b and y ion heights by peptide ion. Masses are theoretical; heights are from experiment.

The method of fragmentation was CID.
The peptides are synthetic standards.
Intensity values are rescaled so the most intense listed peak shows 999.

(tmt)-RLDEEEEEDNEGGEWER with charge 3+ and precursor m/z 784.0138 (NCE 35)
mz: 304.1616, rel_int: 26, id: y2 / mz: 307.6948, rel_int: 26, id: b3++ / mz: 386.2713, rel_int: 26, id: b1 / mz: 490.2408, rel_int: 333, id: y3 / mz: 501.2587, rel_int: 26, id: b6++ / mz: 614.3823, rel_int: 205, id: b3
mz: 676.3049, rel_int: 179, id: y5 / mz: 733.3264, rel_int: 999, id: y6 / mz: 743.4249, rel_int: 51, id: b4 / mz: 744.8362, rel_int: 307, id: b10++ / mz: 809.3575, rel_int: 487, id: b11++ / mz: 837.8682, rel_int: 128, id: b12++
mz: 862.3690, rel_int: 282, id: y7 / mz: 866.3790, rel_int: 128, id: b13++ / mz: 872.4675, rel_int: 77, id: b5 / mz: 930.9003, rel_int: 333, id: b14++ / mz: 976.4119, rel_int: 897, id: y8 / mz: 1001.5101, rel_int: 128, id: b6
mz: 1023.9399, rel_int: 128, id: b15++ / mz: 1088.4612, rel_int: 512, id: b16++ / mz: 1091.4388, rel_int: 282, id: y9 / mz: 1130.5527, rel_int: 77, id: b7 / mz: 1220.4814, rel_int: 179, id: y10 / mz: 1259.5953, rel_int: 51, id: b8
mz: 1349.5240, rel_int: 102, id: y11 / mz: 1374.6222, rel_int: 51, id: b9 / mz: 1478.5667, rel_int: 51, id: y12 / mz: 1607.6093, rel_int: 26, id: y13 / mz: 1736.6519, rel_int: 128, id: y14

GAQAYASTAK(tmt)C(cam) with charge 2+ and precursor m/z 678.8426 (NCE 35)
mz: 257.1244, rel_int: 20, id: b3 / mz: 328.1616, rel_int: 40, id: b4 / mz: 433.7338, rel_int: 40, id: y6++ / mz: 491.2249, rel_int: 130, id: b5 / mz: 515.2654, rel_int: 30, id: y7++ / mz: 536.3064, rel_int: 589, id: y2
mz: 550.7840, rel_int: 50, id: y8++ / mz: 562.2620, rel_int: 250, id: b6 / mz: 589.8220, rel_int: 999, id: b10++ / mz: 607.3435, rel_int: 360, id: y3 / mz: 614.8133, rel_int: 120, id: y9++ / mz: 649.2940, rel_int: 180, id: b7
mz: 650.3318, rel_int: 60, id: y10++ / mz: 708.3912, rel_int: 170, id: y4 / mz: 750.3417, rel_int: 80, id: b8 / mz: 795.4232, rel_int: 380, id: y5 / mz: 821.3788, rel_int: 230, id: b9 / mz: 866.4603, rel_int: 300, id: y6
mz: 1029.5237, rel_int: 100, id: y7 / mz: 1100.5608, rel_int: 30, id: y8 / mz: 1178.6367, rel_int: 70, id: b10

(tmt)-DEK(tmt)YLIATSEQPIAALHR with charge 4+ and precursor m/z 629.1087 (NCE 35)
mz: 284.1717, rel_int: 20, id: y5++ / mz: 312.1779, rel_int: 40, id: y2 / mz: 345.1971, rel_int: 50, id: b1 / mz: 389.2401, rel_int: 480, id: y7++ / mz: 408.2228, rel_int: 40, id: y11+++ / mz: 416.2525, rel_int: 10, id: b3++
mz: 425.2619, rel_int: 80, id: y3 / mz: 431.9019, rel_int: 10, id: y12+++ / mz: 453.2694, rel_int: 20, id: y8++ / mz: 496.2990, rel_int: 180, id: y4 / mz: 497.7841, rel_int: 100, id: b4++ / mz: 517.7907, rel_int: 40, id: y9++
mz: 554.3262, rel_int: 190, id: b5++ / mz: 561.3067, rel_int: 20, id: y10++ / mz: 567.3362, rel_int: 539, id: y5 / mz: 610.8682, rel_int: 599, id: b6++ / mz: 611.8306, rel_int: 240, id: y11++ / mz: 646.3867, rel_int: 320, id: b7++
mz: 647.3491, rel_int: 390, id: y12++ / mz: 680.4202, rel_int: 140, id: y6 / mz: 696.9106, rel_int: 320, id: b8++ / mz: 703.8912, rel_int: 10, id: y13++ / mz: 723.7458, rel_int: 20, id: y17+++ / mz: 740.4266, rel_int: 270, id: b9++
mz: 760.4332, rel_int: 10, id: y14++ / mz: 777.4730, rel_int: 999, id: y7 / mz: 780.4385, rel_int: 90, id: b17+++ / mz: 804.9479, rel_int: 599, id: b10++ / mz: 868.9772, rel_int: 869, id: b11++ / mz: 905.5316, rel_int: 60, id: y8
mz: 974.0456, rel_int: 40, id: b13++ / mz: 1009.5641, rel_int: 10, id: b14++ / mz: 1045.0828, rel_int: 20, id: b15++ / mz: 1101.6248, rel_int: 20, id: b16++

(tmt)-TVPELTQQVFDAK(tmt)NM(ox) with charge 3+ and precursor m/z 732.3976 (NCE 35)
mz: 280.0962, rel_int: 91, id: y2 / mz: 430.2863, rel_int: 91, id: b2 / mz: 485.7469, rel_int: 91, id: y6++ / mz: 527.3391, rel_int: 45, id: b3 / mz: 535.2811, rel_int: 136, id: y7++ / mz: 599.3104, rel_int: 91, id: y8++
mz: 637.3541, rel_int: 182, id: y3 / mz: 656.3817, rel_int: 114, id: b4 / mz: 663.3397, rel_int: 91, id: y9++ / mz: 708.3912, rel_int: 159, id: y4 / mz: 713.8635, rel_int: 386, id: y10++ / mz: 769.4657, rel_int: 136, id: b5
mz: 770.4056, rel_int: 68, id: y11++ / mz: 823.4181, rel_int: 182, id: y5 / mz: 870.5134, rel_int: 114, id: b6 / mz: 958.5483, rel_int: 999, id: b13++ / mz: 970.4865, rel_int: 295, id: y6 / mz: 998.5720, rel_int: 68, id: b7
mz: 1015.5698, rel_int: 204, id: b14++ / mz: 1069.5549, rel_int: 45, id: y7 / mz: 1126.6306, rel_int: 45, id: b8 / mz: 1225.6990, rel_int: 45, id: b9

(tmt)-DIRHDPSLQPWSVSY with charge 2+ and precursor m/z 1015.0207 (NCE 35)
mz: 345.1971, rel_int: 100, id: b1 / mz: 458.2812, rel_int: 20, id: b2 / mz: 525.7802, rel_int: 20, id: b7++ / mz: 582.3221, rel_int: 10, id: b8++ / mz: 614.3823, rel_int: 50, id: b3 / mz: 646.3514, rel_int: 100, id: b9++
mz: 694.8778, rel_int: 40, id: b10++ / mz: 738.3457, rel_int: 210, id: y6 / mz: 751.4412, rel_int: 40, id: b4 / mz: 786.3837, rel_int: 30, id: y13++ / mz: 787.9175, rel_int: 110, id: b11++ / mz: 831.4335, rel_int: 90, id: b12++
mz: 842.9257, rel_int: 30, id: y14++ / mz: 866.4682, rel_int: 999, id: b5 / mz: 880.9677, rel_int: 90, id: b13++ / mz: 924.4837, rel_int: 230, id: b14++ / mz: 963.5209, rel_int: 20, id: b6 / mz: 979.4883, rel_int: 30, id: y8
mz: 1050.5530, rel_int: 40, id: b7 / mz: 1163.5731, rel_int: 410, id: y10 / mz: 1278.6001, rel_int: 10, id: y11 / mz: 1291.6956, rel_int: 360, id: b9 / mz: 1415.6591, rel_int: 20, id: y12 / mz: 1571.7601, rel_int: 10, id: y13
mz: 1684.8442, rel_int: 120, id: y14

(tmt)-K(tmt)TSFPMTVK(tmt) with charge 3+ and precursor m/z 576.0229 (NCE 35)
mz: 294.2177, rel_int: 30, id: b1++ / mz: 344.7415, rel_int: 60, id: b2++ / mz: 376.2757, rel_int: 420, id: y1 / mz: 388.2575, rel_int: 410, id: b3++ / mz: 402.7462, rel_int: 120, id: y5++ / mz: 461.7917, rel_int: 999, id: b4++
mz: 475.3441, rel_int: 230, id: y2 / mz: 476.2804, rel_int: 110, id: y6++ / mz: 510.3181, rel_int: 180, id: b5++ / mz: 519.7964, rel_int: 90, id: y7++ / mz: 587.4281, rel_int: 30, id: b1 / mz: 626.3622, rel_int: 250, id: b7++
mz: 675.8964, rel_int: 70, id: b8++ / mz: 688.4758, rel_int: 20, id: b2 / mz: 707.4323, rel_int: 180, id: y4 / mz: 775.5078, rel_int: 110, id: b3 / mz: 804.4851, rel_int: 709, id: y5 / mz: 922.5762, rel_int: 200, id: b4
mz: 951.5535, rel_int: 60, id: y6 / mz: 1038.5856, rel_int: 30, id: y7 / mz: 1139.6332, rel_int: 20, id: y8 / mz: 1150.6694, rel_int: 20, id: b6 / mz: 1350.7855, rel_int: 10, id: b8

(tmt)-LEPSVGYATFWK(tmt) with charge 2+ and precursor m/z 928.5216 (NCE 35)
mz: 343.2543, rel_int: 250, id: b1 / mz: 376.2757, rel_int: 330, id: y1 / mz: 472.2969, rel_int: 789, id: b2 / mz: 562.3550, rel_int: 270, id: y2 / mz: 569.3496, rel_int: 50, id: b3 / mz: 600.8344, rel_int: 20, id: y8++
mz: 656.3817, rel_int: 110, id: b4 / mz: 692.8768, rel_int: 30, id: y10++ / mz: 709.4235, rel_int: 210, id: y3 / mz: 755.4501, rel_int: 180, id: b5 / mz: 757.3981, rel_int: 30, id: y11++ / mz: 810.4711, rel_int: 210, id: y4
mz: 812.4716, rel_int: 140, id: b6 / mz: 881.5082, rel_int: 200, id: y5 / mz: 975.5349, rel_int: 140, id: b7 / mz: 1044.5715, rel_int: 100, id: y6 / mz: 1046.5720, rel_int: 150, id: b8 / mz: 1101.5930, rel_int: 470, id: y7
mz: 1147.6196, rel_int: 90, id: b9 / mz: 1200.6615, rel_int: 80, id: y8 / mz: 1287.6935, rel_int: 70, id: y9 / mz: 1294.6881, rel_int: 100, id: b10 / mz: 1384.7462, rel_int: 999, id: y10 / mz: 1480.7673, rel_int: 110, id: b11
mz: 1513.7888, rel_int: 150, id: y11

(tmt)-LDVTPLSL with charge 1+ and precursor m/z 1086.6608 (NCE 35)
mz: 343.2543, rel_int: 40, id: b1 / mz: 429.2708, rel_int: 20, id: y4 / mz: 458.2812, rel_int: 549, id: b2 / mz: 530.3184, rel_int: 30, id: y5 / mz: 557.3496, rel_int: 370, id: b3 / mz: 658.3973, rel_int: 999, id: b4
mz: 755.4501, rel_int: 40, id: b5 / mz: 868.5341, rel_int: 330, id: b6 / mz: 955.5662, rel_int: 599, id: b7

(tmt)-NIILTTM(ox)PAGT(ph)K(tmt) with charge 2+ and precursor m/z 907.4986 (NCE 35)
mz: 344.2131, rel_int: 143, id: b1 / mz: 376.2757, rel_int: 999, id: y1 / mz: 457.2972, rel_int: 274, id: b2 / mz: 465.2219, rel_int: 12, id: y6++ / mz: 515.7457, rel_int: 155, id: y7++ / mz: 557.2897, rel_int: 36, id: y2
mz: 566.2695, rel_int: 59, id: y8++ / mz: 570.3813, rel_int: 393, id: b3 / mz: 614.3112, rel_int: 71, id: y3 / mz: 622.8116, rel_int: 24, id: y9++ / mz: 679.3536, rel_int: 71, id: y10++ / mz: 683.4653, rel_int: 476, id: b4
mz: 685.3483, rel_int: 321, id: y4 / mz: 782.4011, rel_int: 630, id: y5 / mz: 784.5130, rel_int: 369, id: b5 / mz: 885.5607, rel_int: 678, id: b6 / mz: 929.4365, rel_int: 59, id: y6 / mz: 1030.4841, rel_int: 262, id: y7
mz: 1032.5961, rel_int: 571, id: b7 / mz: 1129.6488, rel_int: 48, id: b8 / mz: 1131.5319, rel_int: 178, id: y8 / mz: 1200.6859, rel_int: 131, id: b9 / mz: 1244.6160, rel_int: 178, id: y9 / mz: 1257.7074, rel_int: 59, id: b10
mz: 1357.7000, rel_int: 119, id: y10 / mz: 1438.7214, rel_int: 178, id: b11 / mz: 1470.7841, rel_int: 95, id: y11

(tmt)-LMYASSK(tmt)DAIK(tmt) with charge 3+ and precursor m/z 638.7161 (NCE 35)
mz: 188.6415, rel_int: 10, id: y1++ / mz: 343.2543, rel_int: 180, id: b1 / mz: 376.2757, rel_int: 250, id: y1 / mz: 474.2948, rel_int: 190, id: b2 / mz: 489.3598, rel_int: 110, id: y2 / mz: 516.8445, rel_int: 30, id: y5++
mz: 560.3969, rel_int: 599, id: y3 / mz: 603.8765, rel_int: 190, id: y7++ / mz: 620.3622, rel_int: 200, id: b7++ / mz: 675.4238, rel_int: 90, id: y4 / mz: 677.8757, rel_int: 999, id: b8++ / mz: 708.3952, rel_int: 100, id: b4
mz: 713.3942, rel_int: 220, id: b9++ / mz: 720.9268, rel_int: 310, id: y9++ / mz: 769.9363, rel_int: 250, id: b10++ / mz: 786.4470, rel_int: 569, id: y10++ / mz: 795.4272, rel_int: 40, id: b5 / mz: 882.4592, rel_int: 50, id: b6
mz: 1119.7137, rel_int: 40, id: y6 / mz: 1206.7458, rel_int: 10, id: y7 / mz: 1354.7441, rel_int: 10, id: b8

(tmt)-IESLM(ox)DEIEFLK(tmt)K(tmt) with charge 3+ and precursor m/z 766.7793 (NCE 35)
mz: 343.2543, rel_int: 170, id: b1 / mz: 367.2704, rel_int: 80, id: y2++ / mz: 376.2757, rel_int: 270, id: y1 / mz: 423.8125, rel_int: 120, id: y3++ / mz: 472.2969, rel_int: 250, id: b2 / mz: 497.3467, rel_int: 829, id: y4++
mz: 559.3289, rel_int: 90, id: b3 / mz: 561.8680, rel_int: 150, id: y5++ / mz: 618.4100, rel_int: 589, id: y6++ / mz: 672.4130, rel_int: 140, id: b4 / mz: 682.9313, rel_int: 999, id: y7++ / mz: 733.5336, rel_int: 230, id: y2
mz: 740.4448, rel_int: 330, id: y8++ / mz: 813.9625, rel_int: 40, id: y9++ / mz: 819.4484, rel_int: 60, id: b5 / mz: 846.6177, rel_int: 120, id: y3 / mz: 870.5045, rel_int: 340, id: y10++ / mz: 914.0205, rel_int: 220, id: y11++
mz: 934.4753, rel_int: 240, id: b6 / mz: 962.0311, rel_int: 280, id: b12++ / mz: 978.5418, rel_int: 250, id: y12++ / mz: 993.6861, rel_int: 160, id: y4 / mz: 1063.5179, rel_int: 350, id: b7 / mz: 1122.7288, rel_int: 100, id: y5
mz: 1176.6019, rel_int: 40, id: b8 / mz: 1235.8127, rel_int: 30, id: y6 / mz: 1305.6445, rel_int: 90, id: b9 / mz: 1364.8553, rel_int: 10, id: y7 / mz: 1452.7130, rel_int: 20, id: b10